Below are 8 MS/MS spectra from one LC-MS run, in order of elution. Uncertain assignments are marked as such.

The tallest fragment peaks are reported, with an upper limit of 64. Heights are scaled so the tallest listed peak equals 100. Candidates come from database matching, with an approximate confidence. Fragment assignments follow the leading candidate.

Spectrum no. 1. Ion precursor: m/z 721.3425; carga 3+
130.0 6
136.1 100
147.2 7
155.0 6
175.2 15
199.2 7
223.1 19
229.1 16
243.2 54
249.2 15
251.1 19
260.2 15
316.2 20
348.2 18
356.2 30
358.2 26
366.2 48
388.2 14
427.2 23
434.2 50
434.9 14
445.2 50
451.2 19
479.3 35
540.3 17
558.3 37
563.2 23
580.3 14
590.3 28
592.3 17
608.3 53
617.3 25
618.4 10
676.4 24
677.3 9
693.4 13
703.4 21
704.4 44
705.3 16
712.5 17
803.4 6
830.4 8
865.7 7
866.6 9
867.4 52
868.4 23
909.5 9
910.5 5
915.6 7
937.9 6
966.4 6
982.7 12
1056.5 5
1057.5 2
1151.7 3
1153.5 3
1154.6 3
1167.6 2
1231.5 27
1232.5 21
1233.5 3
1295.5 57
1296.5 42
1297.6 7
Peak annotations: -
First choice: no confident match

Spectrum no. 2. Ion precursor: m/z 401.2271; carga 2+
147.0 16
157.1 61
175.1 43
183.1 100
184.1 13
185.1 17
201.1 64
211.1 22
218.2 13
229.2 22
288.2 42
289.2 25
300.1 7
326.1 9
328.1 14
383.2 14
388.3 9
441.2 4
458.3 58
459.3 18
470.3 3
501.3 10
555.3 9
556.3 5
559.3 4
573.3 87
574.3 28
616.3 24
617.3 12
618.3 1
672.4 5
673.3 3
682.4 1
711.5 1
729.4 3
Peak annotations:
mz,ion
175.1,y1
288.2,y2
458.3,y4
573.3,y5
672.4,y6
229.2,b2
157.1,y1-H2O
441.2,y4-NH3
555.3,y5-H2O
211.1,b2-H2O
326.1,b3-H2O
383.2,b4-H2O
201.1,a2
459.3,y4+i
574.3,y5+i
673.3,y6+i
First choice: EVDGLLR
Chance of being right: 0.95
Alternatives: none
Order taken from the database: G4-L5

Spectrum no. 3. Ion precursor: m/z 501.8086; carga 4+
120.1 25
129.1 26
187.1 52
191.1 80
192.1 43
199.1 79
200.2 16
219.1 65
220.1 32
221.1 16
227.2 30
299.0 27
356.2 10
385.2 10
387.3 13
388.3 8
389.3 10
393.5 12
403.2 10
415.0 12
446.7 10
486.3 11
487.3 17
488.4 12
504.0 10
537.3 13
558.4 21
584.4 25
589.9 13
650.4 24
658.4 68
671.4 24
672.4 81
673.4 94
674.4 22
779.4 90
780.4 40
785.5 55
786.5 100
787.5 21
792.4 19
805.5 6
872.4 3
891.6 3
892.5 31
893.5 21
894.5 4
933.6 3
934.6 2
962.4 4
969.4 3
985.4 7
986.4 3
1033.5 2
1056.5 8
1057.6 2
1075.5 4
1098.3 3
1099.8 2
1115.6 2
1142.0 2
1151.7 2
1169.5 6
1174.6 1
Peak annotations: -
First choice: not identified

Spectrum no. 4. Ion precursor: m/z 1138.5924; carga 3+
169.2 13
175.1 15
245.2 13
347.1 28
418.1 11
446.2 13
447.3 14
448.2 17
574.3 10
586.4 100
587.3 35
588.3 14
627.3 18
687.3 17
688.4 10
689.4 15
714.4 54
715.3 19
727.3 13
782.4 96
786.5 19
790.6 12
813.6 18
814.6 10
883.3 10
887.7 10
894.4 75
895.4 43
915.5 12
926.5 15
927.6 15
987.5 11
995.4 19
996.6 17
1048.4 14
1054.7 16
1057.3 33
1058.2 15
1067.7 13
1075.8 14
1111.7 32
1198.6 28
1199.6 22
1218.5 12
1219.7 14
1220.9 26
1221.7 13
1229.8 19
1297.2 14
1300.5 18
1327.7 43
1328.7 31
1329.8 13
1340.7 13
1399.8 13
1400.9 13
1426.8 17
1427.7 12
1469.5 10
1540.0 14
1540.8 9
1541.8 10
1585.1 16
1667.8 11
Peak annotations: -
First choice: not identified

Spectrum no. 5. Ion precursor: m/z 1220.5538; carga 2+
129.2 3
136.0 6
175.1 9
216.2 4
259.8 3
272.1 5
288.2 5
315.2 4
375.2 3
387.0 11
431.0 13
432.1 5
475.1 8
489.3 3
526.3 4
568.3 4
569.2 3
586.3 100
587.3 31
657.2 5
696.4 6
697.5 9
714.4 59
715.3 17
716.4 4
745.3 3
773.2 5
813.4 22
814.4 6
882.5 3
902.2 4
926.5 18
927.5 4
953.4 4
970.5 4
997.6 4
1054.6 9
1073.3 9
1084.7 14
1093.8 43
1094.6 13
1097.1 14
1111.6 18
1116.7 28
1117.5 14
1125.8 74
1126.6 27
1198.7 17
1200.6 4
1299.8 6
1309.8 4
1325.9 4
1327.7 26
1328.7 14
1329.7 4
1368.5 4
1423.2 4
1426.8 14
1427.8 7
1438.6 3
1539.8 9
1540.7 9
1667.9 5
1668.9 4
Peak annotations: -
First choice: no reliable match

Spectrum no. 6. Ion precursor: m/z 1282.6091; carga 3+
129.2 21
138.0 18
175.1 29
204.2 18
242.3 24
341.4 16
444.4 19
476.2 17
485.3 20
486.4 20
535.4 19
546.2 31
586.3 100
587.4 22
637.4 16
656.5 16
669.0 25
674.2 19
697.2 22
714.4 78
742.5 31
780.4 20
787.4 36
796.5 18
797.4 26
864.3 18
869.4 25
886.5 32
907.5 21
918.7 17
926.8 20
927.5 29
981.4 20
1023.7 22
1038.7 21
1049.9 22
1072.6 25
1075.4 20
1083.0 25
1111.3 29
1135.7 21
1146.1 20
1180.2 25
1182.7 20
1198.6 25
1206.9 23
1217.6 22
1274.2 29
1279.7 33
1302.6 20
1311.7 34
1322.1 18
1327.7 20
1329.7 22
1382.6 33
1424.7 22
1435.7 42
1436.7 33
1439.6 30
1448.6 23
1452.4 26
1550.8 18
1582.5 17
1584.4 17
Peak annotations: -
First choice: no peptide assigned

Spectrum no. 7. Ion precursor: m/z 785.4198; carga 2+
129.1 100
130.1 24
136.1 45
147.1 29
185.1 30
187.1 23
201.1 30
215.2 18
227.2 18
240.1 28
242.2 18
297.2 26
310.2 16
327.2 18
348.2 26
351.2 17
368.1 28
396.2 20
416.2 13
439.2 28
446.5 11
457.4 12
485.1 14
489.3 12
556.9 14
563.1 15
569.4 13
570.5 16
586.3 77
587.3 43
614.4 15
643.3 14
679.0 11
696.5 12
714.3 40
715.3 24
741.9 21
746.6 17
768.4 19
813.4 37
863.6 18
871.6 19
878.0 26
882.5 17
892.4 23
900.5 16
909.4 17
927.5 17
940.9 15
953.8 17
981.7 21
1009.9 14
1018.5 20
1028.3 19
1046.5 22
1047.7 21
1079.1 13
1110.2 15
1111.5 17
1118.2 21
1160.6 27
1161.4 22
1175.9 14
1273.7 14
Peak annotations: -
First choice: no peptide assigned

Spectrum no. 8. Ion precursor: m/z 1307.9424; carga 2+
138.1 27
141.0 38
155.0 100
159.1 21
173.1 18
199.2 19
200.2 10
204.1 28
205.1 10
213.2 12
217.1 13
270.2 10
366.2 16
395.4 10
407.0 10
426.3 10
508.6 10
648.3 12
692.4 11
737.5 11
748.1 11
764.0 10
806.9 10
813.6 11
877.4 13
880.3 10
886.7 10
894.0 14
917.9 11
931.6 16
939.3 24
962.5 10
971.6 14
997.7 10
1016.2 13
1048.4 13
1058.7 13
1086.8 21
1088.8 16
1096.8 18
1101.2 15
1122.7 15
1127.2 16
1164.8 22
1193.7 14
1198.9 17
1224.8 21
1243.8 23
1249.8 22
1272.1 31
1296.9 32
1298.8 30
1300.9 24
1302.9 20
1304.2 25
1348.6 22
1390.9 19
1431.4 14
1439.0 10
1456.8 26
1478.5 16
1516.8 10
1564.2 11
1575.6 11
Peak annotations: -
First choice: none found

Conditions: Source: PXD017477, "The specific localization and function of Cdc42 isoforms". The sample under study is from Homo sapiens. GFP-Trap pull-down from transfected HEK cell lysates, on-bead trypsin/LysC digestion, C18 StageTip desalting; nanoLC C18 50 cm, 100 min gradient, Orbitrap Fusion with HCD and ion-trap MS/MS; Sequest HT/Proteome Discoverer search results (.msf). Conditions of this sample: strain: HEK; material: cell lysate; extract: GFP-Trap immunoprecipitation, on-bead trypsin/LysC digest; time: 2 days after transfection. The digest was prepared with trypsin. How were the spectra acquired? On Orbitrap Fusion, using HCD. Expect fragment mass errors of up to 0.5 m/z.